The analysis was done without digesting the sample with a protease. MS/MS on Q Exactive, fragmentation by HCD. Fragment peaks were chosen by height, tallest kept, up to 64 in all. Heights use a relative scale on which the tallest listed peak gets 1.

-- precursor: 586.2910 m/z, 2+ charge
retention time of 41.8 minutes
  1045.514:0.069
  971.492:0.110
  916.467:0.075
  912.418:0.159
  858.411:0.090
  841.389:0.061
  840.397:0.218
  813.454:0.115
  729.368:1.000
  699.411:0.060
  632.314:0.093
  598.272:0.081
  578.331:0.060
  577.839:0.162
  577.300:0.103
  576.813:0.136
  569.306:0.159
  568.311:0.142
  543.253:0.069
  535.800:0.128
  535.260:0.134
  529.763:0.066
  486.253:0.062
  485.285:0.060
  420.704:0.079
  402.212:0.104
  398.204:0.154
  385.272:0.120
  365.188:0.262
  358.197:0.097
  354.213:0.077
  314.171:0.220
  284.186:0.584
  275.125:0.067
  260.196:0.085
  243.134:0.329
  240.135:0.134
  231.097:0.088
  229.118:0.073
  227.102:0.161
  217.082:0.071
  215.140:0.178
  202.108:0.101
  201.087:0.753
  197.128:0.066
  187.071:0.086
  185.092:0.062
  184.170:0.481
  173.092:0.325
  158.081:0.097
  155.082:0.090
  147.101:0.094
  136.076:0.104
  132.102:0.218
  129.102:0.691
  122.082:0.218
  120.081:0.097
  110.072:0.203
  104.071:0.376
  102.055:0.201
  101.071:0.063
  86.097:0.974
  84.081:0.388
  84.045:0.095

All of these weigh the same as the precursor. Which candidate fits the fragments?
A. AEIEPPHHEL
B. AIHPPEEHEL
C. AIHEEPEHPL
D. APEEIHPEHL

A. Number of matched b and y ions: 11 for A, 2 for B, 1 for C and 3 for D.

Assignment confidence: 99%
Fragment ions: 84.045: E-H2O immonium, 86.097: L/I immonium, 102.055: E immonium, 110.072: H immonium, 132.102: y1, 173.092: a2, 201.087: b2, 227.102: int. EP, 243.134: y2-H2O, 275.125: int. HH, 314.171: b3, 365.188: y6 2+, 398.204: y3, 420.704: y7-H2O 2+, 486.253: y8 2+, 535.260: y4, 598.272: int. PPHHE, 632.314: y5, 729.368: y6, 840.397: y7-H2O, 858.411: y7, 971.492: y8